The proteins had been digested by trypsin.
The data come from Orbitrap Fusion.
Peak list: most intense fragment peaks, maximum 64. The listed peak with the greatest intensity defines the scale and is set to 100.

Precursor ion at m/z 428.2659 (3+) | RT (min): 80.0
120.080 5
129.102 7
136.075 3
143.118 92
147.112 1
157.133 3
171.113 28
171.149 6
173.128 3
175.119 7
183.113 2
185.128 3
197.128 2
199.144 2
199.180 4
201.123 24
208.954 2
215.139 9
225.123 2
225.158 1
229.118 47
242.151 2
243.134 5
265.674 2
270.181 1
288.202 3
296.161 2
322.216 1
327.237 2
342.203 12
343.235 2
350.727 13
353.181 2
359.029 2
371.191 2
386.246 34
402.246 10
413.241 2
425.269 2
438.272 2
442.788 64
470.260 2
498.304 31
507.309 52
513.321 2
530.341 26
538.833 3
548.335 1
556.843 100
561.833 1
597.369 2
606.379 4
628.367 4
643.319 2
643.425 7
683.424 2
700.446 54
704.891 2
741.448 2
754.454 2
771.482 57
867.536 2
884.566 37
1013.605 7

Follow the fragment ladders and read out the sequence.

The neutral mass calculated from the precursor m/z 428.2659 and charge 3+ is 1281.776 Da.

y series, read from the C-terminus, starting from water plus a proton (19.018):
y1 175.119: +156.101 = R
y2 288.202: +113.083 = L/I
y3 402.246: +114.044 = N
y4 530.341: +128.095 = K
y5 643.425: +113.084 = L/I
y6 700.446: +57.021 = G
y7 771.482: +71.036 = A
y8 884.566: +113.084 = L/I
y9 1013.605: +129.039 = E
End of the y ladder to MH+: 269.18 = a gap (could be L/I + R, in either order)

b ladder as read from the N-terminus, with a proton (1.007) as the base:
b2 171.113: +170.106 = a gap (could be A + V, or G + L/I, in either order)
b3 270.181: +99.068 = V

Combined: <gap 170.106>VELAGLKNLR. These steps give only the mass of each gap. Each L may be isoleucine.

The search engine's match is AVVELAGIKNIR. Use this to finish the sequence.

170.106 Da is AV, whose residues add up to 170.106.
Its calculated mass is 1281.777 Da, and the precursor gives 1281.776.

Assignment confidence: very strong
Interpreted peaks: 143.118 -> a2, 157.133 -> internal-LA-CO, 171.113 -> b2, 171.149 -> internal-VV-CO, 175.119 -> y1, 185.128 -> internal-LA, 199.144 -> internal-VV, 201.123 -> internal-VE-CO, 215.139 -> internal-EL-CO, 225.123 -> internal-EL-H2O, 229.118 -> internal-VE, 242.151 -> internal-LAG, 243.134 -> internal-EL, 265.674 -> y4 2+, 270.181 -> b3, 288.202 -> y2, 322.216 -> y5 2+, 342.203 -> internal-VEL, 350.727 -> y6 2+, 371.191 -> internal-ELAG, 386.246 -> y7 2+, 402.246 -> y3, 413.241 -> internal-VELA, 442.788 -> y8 2+, 507.309 -> y9 2+, 530.341 -> y4, 548.335 -> y10-NH3 2+, 556.843 -> y10 2+, 597.369 -> y11-H2O 2+, 606.379 -> y11 2+, 643.425 -> y5, 683.424 -> y6-NH3, 700.446 -> y6, 754.454 -> y7-NH3, 771.482 -> y7, 867.536 -> y8-NH3, 884.566 -> y8, 1013.605 -> y9